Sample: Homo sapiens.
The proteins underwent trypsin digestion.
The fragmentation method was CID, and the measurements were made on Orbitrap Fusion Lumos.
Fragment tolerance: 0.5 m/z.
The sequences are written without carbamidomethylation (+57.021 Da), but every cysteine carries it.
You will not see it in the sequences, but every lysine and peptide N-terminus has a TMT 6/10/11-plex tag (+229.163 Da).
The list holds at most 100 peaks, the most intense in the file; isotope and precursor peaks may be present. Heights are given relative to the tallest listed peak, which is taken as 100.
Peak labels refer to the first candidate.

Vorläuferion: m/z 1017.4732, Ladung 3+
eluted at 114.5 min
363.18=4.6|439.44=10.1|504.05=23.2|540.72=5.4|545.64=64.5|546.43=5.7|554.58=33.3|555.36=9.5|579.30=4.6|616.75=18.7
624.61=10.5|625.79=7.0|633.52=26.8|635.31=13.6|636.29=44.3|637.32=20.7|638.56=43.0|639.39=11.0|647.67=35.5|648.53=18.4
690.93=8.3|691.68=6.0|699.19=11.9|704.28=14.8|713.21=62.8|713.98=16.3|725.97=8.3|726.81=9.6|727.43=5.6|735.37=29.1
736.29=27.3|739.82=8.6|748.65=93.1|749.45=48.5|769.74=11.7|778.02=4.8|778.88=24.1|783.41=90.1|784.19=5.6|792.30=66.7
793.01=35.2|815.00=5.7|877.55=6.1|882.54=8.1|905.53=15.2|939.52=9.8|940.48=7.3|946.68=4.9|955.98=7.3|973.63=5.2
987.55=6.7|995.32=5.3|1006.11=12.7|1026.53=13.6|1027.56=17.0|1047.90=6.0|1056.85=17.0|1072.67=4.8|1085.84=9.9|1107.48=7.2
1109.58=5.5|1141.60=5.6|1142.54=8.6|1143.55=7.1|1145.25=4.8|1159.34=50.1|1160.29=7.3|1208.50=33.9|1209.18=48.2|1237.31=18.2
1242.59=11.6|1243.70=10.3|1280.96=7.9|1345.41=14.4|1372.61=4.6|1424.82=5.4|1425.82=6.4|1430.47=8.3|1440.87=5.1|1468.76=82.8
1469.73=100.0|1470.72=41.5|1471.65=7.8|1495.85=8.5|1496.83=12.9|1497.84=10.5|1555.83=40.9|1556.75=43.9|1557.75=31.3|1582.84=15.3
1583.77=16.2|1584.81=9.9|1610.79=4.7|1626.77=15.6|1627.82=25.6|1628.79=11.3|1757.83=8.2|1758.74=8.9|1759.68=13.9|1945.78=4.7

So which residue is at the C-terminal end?
Arginine (R)

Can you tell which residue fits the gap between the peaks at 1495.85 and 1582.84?
The distance between the peaks is 86.99, which fits the residue mass of serine (S), 87.03.

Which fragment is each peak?
363.18 (y3), 439.44 (b7^2+), 504.05 (b8^2+), 554.58 (b9^2+), 579.30 (y5), 635.31 (b5), 636.29 (y6), 637.32 (y6 M+1), 647.67 (b10^2+), 713.21 (b11^2+), 725.97 (y14-H2O^2+), 735.37 (y7), 748.65 (b6 or b12^2+), 792.30 (b13^2+), 877.55 (b7), 882.54 (y8), 939.52 (y9), 940.48 (y9 M+1), 946.68 (b16-H2O^2+), 1026.53 (y10), 1056.85 (b18^2+), 1107.48 (b9), 1141.60 (y11), 1208.50 (y22^2+ or b21^2+), 1242.59 (y12), 1243.70 (y12 M+1), 1424.82 (b11), 1468.76 (y14), 1495.85 (b12), 1555.83 (y15), 1556.75 (y15 M+1), 1582.84 (b13), 1583.77 (b13 M+1), 1626.77 (y16), 1757.83 (y17), 1758.74 (y17 M+1)

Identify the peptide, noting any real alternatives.
GGGPHLEETWMASPETDSGFVGSETSR [0.99]